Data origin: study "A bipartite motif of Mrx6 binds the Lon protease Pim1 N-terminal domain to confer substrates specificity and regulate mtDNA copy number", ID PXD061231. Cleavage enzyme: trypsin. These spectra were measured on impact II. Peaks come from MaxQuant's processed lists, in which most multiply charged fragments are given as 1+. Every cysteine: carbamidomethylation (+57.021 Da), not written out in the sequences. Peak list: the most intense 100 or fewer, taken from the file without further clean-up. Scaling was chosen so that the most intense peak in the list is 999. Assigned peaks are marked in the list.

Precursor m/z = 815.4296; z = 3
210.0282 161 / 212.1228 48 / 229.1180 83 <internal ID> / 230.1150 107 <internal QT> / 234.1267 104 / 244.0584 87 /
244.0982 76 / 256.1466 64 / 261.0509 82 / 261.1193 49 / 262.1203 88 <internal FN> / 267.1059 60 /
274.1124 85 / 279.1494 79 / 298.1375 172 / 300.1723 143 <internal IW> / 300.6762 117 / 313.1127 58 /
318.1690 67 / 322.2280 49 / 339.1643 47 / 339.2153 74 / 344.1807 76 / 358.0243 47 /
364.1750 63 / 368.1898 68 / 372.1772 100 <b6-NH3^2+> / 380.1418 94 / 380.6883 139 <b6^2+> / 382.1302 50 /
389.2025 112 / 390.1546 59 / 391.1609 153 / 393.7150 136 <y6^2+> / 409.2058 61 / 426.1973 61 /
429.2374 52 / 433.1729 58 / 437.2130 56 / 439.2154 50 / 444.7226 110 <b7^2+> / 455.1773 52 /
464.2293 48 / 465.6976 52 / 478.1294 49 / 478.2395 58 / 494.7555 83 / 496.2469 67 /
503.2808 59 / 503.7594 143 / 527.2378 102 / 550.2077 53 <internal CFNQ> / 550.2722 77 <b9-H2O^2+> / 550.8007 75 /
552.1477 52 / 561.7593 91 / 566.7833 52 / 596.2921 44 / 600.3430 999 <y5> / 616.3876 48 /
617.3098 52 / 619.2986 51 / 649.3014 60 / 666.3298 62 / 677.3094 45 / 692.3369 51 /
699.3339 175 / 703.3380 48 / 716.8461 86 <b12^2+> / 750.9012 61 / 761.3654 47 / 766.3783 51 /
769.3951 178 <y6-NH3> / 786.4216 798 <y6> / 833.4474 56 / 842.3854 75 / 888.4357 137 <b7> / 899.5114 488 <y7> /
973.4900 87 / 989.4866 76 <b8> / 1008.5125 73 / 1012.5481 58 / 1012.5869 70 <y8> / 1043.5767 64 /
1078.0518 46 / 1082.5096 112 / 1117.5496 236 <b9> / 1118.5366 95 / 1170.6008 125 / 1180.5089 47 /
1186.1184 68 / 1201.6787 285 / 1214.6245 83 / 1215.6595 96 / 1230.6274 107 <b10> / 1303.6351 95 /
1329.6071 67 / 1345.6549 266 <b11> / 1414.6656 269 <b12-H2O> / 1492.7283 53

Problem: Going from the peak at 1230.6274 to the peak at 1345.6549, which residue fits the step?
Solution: The gap is 115.0275, which matches aspartate (D), residue mass 115.0269.

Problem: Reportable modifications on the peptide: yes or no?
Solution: No.

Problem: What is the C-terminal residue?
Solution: It is arginine (R).

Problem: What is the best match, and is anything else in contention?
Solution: KPLCFNQTQIDSLIWPIQSR (confidence 0.99)

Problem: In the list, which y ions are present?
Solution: y5, y6, y7 and y8.

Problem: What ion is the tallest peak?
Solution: Peak m/z 600.3430 -> y5: the last 5 residues (PIQSR), charge 1+.

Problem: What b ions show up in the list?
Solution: b6, b7, b8, b9, b10, b11 and b12.